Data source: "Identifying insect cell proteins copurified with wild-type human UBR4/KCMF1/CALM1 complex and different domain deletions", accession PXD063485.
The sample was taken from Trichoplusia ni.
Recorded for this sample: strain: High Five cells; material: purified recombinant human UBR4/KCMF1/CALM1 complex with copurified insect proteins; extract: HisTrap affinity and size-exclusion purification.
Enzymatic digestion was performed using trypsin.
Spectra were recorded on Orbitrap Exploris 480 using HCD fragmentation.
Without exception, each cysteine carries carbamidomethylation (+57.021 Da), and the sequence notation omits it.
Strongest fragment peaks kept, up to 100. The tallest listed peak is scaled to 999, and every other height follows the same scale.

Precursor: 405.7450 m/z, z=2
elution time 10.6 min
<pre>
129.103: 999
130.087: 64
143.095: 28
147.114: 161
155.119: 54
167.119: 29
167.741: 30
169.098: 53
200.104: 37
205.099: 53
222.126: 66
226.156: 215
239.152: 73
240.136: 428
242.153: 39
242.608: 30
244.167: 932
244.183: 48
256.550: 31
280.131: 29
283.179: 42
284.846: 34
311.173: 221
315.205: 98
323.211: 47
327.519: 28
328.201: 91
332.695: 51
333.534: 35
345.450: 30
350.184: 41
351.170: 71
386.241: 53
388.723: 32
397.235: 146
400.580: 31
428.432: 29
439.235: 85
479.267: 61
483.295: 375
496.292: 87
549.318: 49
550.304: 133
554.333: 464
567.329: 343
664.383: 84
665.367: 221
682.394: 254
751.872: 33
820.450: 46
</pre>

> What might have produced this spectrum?
KQAPAAPK
Chance of being right: 99%

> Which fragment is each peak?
{"y1 +K": 147.114, "y2 +P": 244.167, "y3 +A": 315.205, "y4 +A": 386.241, "y5 +P": 483.295, "y5(2+)": 242.153, "y6 +A": 554.333, "y7 +Q": 682.394, "b3 +KQA": 328.201, "b5 +PA": 496.292, "b6 +A": 567.329, "b7 +P": 664.383, "b7(2+)": 332.695, "y1-H2O": 129.103, "y1-NH3": 130.087, "y2-H2O": 226.156, "y7-NH3": 665.367, "b2-H2O": 239.152, "b2-NH3": 240.136, "b3-NH3": 311.173, "b5-NH3": 479.267, "b6-H2O": 549.318, "b6-NH3": 550.304, "precursor-NH3(2+)": 397.235, "internal AP": 169.098, "internal QA": 200.104}